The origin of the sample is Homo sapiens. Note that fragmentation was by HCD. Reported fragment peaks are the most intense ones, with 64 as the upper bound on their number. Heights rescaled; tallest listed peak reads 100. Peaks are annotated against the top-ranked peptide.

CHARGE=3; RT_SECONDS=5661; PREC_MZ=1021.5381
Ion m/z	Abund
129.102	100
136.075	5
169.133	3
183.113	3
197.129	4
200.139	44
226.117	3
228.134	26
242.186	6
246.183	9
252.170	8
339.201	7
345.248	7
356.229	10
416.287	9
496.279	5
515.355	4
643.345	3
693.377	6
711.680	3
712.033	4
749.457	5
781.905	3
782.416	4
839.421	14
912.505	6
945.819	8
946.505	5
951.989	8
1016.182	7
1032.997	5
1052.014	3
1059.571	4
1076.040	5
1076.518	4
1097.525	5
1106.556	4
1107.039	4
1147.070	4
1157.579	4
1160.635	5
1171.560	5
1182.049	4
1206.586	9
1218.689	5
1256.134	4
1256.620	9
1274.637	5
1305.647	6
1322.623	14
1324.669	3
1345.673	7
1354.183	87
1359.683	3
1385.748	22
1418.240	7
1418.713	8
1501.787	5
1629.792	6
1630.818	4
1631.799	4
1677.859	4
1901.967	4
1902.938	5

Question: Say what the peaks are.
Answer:
129.102 → y1-H2O
1354.183 → y24^2+
200.139 → a2
228.134 → b2
1385.748 → y12
839.421 → b15^2+
356.229 → b3
416.287 → y4
246.183 → y2
1206.586 → y21^2+
945.819 → y25^3+
951.989 → b17^2+
339.201 → b3-NH3
345.248 → y3
1345.673 → y24-NH3^2+
1418.240 → y25^2+
242.186 → int LK
693.377 → y12^2+
1305.647 → y23^2+
1629.792 → y14
912.505 → y8
1274.637 → b22^2+
1076.040 → b19^2+
1902.938 → b17
1097.525 → y19-H2O^2+
749.457 → y7
1160.635 → y10
1032.997 → y18^2+
136.075 → immonium Y
496.279 → int PVVAE
1157.579 → b20^2+
1106.556 → y19^2+
1059.571 → y9
197.129 → int PV
515.355 → y5
1256.134 → y22^2+
1901.967 → y17
1677.859 → b15
169.133 → int PV-CO
781.905 → b14^2+
1359.683 → b24^2+
643.345 → int PVVAEF
226.117 → int PQ

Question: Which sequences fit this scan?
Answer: NLKPVVAEFYGSKEDPQTFYYAVAVVK (99%)